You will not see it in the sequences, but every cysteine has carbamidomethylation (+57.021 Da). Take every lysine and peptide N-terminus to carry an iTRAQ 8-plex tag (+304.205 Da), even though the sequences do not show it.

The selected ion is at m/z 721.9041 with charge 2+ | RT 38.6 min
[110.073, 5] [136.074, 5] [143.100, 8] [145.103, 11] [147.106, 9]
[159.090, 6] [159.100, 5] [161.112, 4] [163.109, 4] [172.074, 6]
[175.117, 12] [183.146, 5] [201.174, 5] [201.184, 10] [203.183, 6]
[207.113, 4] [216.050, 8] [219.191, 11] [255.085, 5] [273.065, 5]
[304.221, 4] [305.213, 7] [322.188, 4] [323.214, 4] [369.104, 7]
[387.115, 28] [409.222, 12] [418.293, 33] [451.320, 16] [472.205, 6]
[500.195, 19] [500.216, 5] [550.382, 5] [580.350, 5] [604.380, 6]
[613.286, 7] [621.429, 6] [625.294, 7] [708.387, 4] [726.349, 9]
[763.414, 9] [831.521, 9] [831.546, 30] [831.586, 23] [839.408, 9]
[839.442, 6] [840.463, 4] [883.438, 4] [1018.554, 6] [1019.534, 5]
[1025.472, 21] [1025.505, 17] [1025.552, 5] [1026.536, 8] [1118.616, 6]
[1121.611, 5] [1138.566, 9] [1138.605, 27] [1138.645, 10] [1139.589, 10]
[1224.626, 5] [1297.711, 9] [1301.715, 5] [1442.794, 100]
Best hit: LWLTSESFR
Posterior probability: 99%
Mods: only the fixed ones; Error: +4.5 ppm; Share of listed intensity explained: 33%; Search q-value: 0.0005; Order taken from the database: S5-E6
Ion assignments:
[110.073, 5][n/a] [136.074, 5][n/a] [143.100, 8][n/a] [145.103, 11][n/a] [147.106, 9][n/a]
[159.090, 6][immonium W] [159.100, 5][n/a] [161.112, 4][n/a] [163.109, 4][n/a] [172.074, 6][n/a]
[175.117, 12][y1] [183.146, 5][n/a] [201.174, 5][n/a] [201.184, 10][n/a] [203.183, 6][n/a]
[207.113, 4][n/a] [216.050, 8][n/a] [219.191, 11][n/a] [255.085, 5][n/a] [273.065, 5][n/a]
[304.221, 4][n/a] [305.213, 7][tag ion] [322.188, 4][y2] [323.214, 4][n/a] [369.104, 7][n/a]
[387.115, 28][n/a] [409.222, 12][y3] [418.293, 33][b1] [451.320, 16][n/a] [472.205, 6][n/a]
[500.195, 19][n/a] [500.216, 5][n/a] [550.382, 5][n/a] [580.350, 5][n/a] [604.380, 6][b2]
[613.286, 7][n/a] [621.429, 6][n/a] [625.294, 7][y5] [708.387, 4][n/a] [726.349, 9][y6]
[763.414, 9][n/a] [831.521, 9][n/a] [831.546, 30][n/a] [831.586, 23][n/a] [839.408, 9][n/a]
[839.442, 6][y7] [840.463, 4][n/a] [883.438, 4][n/a] [1018.554, 6][n/a] [1019.534, 5][n/a]
[1025.472, 21][n/a] [1025.505, 17][y8] [1025.552, 5][n/a] [1026.536, 8][n/a] [1118.616, 6][n/a]
[1121.611, 5][b7] [1138.566, 9][n/a] [1138.605, 27][n/a] [1138.645, 10][n/a] [1139.589, 10][n/a]
[1224.626, 5][n/a] [1297.711, 9][n/a] [1301.715, 5][n/a] [1442.794, 100][precursor]

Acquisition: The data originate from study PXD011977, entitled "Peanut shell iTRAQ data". Species of origin: Arachis hypogaea. Sample details: run type: fraction series; material: shell; extract: high-pH reversed-phase peptide fraction; itraq channels: mixed treatment conditions. Peptides were generated by digestion with trypsin. Instrument of acquisition: TripleTOF 5600.